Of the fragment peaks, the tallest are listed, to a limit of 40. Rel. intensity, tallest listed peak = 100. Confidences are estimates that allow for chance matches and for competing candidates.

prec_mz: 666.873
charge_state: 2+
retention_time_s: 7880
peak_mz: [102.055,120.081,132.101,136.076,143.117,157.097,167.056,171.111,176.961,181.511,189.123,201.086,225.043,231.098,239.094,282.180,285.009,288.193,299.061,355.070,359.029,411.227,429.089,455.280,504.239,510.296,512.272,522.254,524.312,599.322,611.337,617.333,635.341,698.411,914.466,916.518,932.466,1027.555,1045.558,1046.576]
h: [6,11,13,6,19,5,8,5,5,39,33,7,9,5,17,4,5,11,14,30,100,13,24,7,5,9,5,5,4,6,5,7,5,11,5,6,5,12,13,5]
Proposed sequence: LGLSYTPLAEVGL
Reliability: 0.99
Molecular formula: C62H101N13O19
Theoretical neutral mass: 1331.7337 Da
Share of listed intensity explained: 34%
From protein: DNA-dependent protein kinase catalytic subunit (PRKDC, P78527)
Protein positions: 758-770
Taxon: Homo sapiens
Neutral mass: 1331.731 Da
Residues the ladder does not order: L1-G2, L3-T6, P7-A9
Identified fragments: {"102.055": "E immonium", "132.101": "y1", "136.076": "Y immonium", "143.117": "a2", "171.111": "b2", "189.123": "y2", "282.180": "int PLA", "288.193": "y3", "411.227": "int PLAE", "510.296": "int PLAEV", "617.333": "b6-H2O", "635.341": "b6", "698.411": "y7", "916.518": "b9", "1027.555": "b10-H2O", "1045.558": "b10"}

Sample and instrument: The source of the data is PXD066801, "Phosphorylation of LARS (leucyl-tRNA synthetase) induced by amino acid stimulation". The sample analysed here came from Homo sapiens. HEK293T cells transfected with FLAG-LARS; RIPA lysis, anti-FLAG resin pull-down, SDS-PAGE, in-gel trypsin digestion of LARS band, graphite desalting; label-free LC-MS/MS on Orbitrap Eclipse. Recorded for this sample: strain: HEK293T; material: cells; genotype: overexpression of FLAG-tagged LARS; extract: anti-FLAG affinity purification, in-gel digest of LARS band. Digestion was done with trypsin. Measured on Orbitrap Eclipse.